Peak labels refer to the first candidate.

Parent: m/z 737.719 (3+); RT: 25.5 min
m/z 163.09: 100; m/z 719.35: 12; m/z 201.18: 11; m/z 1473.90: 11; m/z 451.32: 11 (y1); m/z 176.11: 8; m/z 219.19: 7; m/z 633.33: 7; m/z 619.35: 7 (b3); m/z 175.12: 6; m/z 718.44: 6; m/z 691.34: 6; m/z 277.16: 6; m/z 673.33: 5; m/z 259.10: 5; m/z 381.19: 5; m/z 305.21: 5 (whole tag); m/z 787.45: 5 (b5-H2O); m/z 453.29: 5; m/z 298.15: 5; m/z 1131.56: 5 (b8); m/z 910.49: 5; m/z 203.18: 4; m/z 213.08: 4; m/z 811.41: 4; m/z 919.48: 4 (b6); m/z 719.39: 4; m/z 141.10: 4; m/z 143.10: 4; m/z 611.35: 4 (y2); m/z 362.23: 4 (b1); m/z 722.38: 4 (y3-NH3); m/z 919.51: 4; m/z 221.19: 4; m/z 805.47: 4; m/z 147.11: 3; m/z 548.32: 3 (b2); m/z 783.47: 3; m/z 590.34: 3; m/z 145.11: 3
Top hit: (itraq8)-GWAVSNPDLIDQC(cam)K(itraq8) (0.90)
PTMs: an iTRAQ 8-plex tag on the N-terminus, carbamidomethylation on C13 and an iTRAQ 8-plex tag on K14
Elemental formula: C83[13C]14H155N25[15N]2O29S
Calculated mass: 2210.1615 Da
Intensity explained: 16%
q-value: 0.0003
Measured neutral mass: 2210.135 Da

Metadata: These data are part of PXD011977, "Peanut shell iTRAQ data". The sample comes from Arachis hypogaea. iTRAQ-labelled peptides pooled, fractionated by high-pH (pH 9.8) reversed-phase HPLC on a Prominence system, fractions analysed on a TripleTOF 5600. Recorded for this sample: run type: fraction series; material: shell; extract: high-pH reversed-phase peptide fraction; itraq channels: mixed treatment conditions. Digestion was done with trypsin. Acquired on TripleTOF 5600.